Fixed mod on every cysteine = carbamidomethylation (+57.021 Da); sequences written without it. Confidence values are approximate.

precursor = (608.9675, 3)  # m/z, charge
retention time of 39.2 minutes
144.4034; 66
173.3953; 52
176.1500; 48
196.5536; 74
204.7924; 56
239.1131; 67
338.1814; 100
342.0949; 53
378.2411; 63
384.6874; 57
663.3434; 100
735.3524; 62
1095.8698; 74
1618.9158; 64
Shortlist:
* HETITEGGVTHPIDYR (0.60)
Neutral mass: 1823.881 Da
Ions assigned:
338.1814,y2
663.3434,y5
239.1131,a2
735.3524,b14-H2O^2
384.6874,b7^2

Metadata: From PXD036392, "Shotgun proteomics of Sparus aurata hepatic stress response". The sample was sourced from Sparus aurata. Cleavage enzyme: trypsin. MS/MS acquired on Q Exactive.